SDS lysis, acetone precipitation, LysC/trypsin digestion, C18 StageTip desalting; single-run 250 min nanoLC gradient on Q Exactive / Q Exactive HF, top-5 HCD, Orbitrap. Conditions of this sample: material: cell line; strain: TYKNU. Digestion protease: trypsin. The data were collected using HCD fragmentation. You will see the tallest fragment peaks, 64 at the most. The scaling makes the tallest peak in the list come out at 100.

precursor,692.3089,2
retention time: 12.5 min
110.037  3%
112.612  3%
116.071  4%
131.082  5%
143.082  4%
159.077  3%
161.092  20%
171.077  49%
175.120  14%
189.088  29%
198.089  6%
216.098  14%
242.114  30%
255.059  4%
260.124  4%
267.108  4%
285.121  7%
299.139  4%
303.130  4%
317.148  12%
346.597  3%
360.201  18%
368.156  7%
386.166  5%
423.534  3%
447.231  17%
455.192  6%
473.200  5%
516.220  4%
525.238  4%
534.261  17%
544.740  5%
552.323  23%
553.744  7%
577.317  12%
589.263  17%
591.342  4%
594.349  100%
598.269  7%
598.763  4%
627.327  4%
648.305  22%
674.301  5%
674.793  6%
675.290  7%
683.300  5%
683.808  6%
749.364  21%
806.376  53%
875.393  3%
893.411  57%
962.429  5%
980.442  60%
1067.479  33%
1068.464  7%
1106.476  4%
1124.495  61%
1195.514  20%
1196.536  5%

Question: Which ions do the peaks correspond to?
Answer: 175.120 (y1), 360.201 (y3), 447.231 (y4), 534.261 (y5), 648.305 (y6), 749.364 (y7), 806.376 (y8), 893.411 (y9), 980.442 (y10), 1067.479 (y11), 1124.495 (y12), 598.269 (y13 2+), 189.088 (b2), 260.124 (b3), 317.148 (b4), 875.393 (y9-H2O), 962.429 (y10-H2O), 525.238 (y11-H2O 2+), 1106.476 (y12-H2O), 553.744 (y12-H2O 2+), 589.263 (y13-H2O 2+), 171.077 (b2-H2O), 242.114 (b3-H2O), 299.139 (b4-H2O), 386.166 (b5-H2O), 473.200 (b6-H2O), 161.092 (a2), 683.300 (parent-H2O 2+), 683.808 (parent-NH3 2+), 131.082 (internal SA-CO), 159.077 (internal SA), 198.089 (internal TN-H2O), 216.098 (internal TN), 285.121 (internal TNS-H2O), 303.130 (internal TNS)

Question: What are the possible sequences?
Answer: TSAGSSSGTNSSGQR (confidence 0.90)

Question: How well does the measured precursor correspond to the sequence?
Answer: The theoretical m/z is 692.3084, which gives an error of +0.7 ppm.

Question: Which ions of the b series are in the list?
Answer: b2, b3 and b4.